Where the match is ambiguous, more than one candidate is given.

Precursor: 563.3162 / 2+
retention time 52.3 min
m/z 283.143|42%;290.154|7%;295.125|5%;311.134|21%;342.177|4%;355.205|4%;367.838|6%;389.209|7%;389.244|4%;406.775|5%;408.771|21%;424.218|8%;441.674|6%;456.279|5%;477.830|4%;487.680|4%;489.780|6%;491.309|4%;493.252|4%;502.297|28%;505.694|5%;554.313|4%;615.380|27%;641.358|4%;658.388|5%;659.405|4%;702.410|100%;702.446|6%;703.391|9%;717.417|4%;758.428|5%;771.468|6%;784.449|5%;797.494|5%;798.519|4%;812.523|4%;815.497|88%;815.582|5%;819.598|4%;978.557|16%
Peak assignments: y3 at 389.209, y4 at 502.297, y5 at 615.380, y6 at 702.410, y7 at 815.497, y8 at 978.557, y8++ at 489.780, b2 at 311.134, b3 at 424.218, y7-H2O at 797.494, b4-H2O at 493.252, a2 at 283.143, prec-H2O++ at 554.313
Top candidate: FYLSLLVDR
Estimated confidence: almost certain
Molecular formula: C54H84N12O14 | Precursor error: -4.6 ppm | Backbone bonds with an ion: 6 of 8 | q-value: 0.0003 | Source protein: Succinate--CoA ligase [ADP-forming] subunit beta (sucC, B8GYZ1) | Cleavage: one end was not made by the enzyme | Order taken from the database: V7-R9

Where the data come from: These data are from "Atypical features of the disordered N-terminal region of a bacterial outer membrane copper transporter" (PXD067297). Origin (species): Caulobacter vibrioides NA1000. Sample conditions: strain: NA1000; medium: PYE. Enzyme used for proteolysis: trypsin. Data were collected on timsTOF Pro.